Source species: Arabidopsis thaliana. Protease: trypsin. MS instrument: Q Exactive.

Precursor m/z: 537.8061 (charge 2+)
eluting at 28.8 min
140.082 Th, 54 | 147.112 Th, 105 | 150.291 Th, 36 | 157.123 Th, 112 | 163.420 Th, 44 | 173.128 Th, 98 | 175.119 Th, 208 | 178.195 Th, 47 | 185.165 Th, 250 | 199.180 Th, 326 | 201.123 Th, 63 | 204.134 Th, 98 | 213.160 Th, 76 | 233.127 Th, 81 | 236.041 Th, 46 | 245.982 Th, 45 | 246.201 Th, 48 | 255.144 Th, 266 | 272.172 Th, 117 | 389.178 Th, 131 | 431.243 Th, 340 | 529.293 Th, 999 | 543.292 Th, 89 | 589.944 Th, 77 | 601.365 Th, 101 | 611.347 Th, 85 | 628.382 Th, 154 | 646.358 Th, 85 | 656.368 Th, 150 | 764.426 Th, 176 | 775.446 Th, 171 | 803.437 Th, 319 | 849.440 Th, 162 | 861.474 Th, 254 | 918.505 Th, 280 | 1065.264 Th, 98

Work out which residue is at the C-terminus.
It is arginine (R).

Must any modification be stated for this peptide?
Nope.

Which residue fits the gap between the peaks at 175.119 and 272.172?
Gap 97.053: proline (P), residue mass 97.053.

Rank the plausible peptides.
{"RGELSIFPR": "99%"}

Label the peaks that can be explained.
173.128 [int. LS-CO], 175.119 [y1+], 201.123 [int. LS], 255.144 [y2-NH3+], 272.172 [y2+], 431.243 [y7++], 529.293 [p-NH3++], 543.292 [b5+], 656.368 [b6+], 775.446 [a7+], 803.437 [b7+], 861.474 [y7+], 918.505 [y8+]

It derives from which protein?
Lysine--tRNA ligase, cytoplasmic (At3g11710, Q9ZPI1), residues 208 to 216 (shared; other genes: 1).

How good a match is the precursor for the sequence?
The theoretical value, m/z 537.8064, yields a relative error of -0.5 ppm.

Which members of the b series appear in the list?
b5, b6 and b7.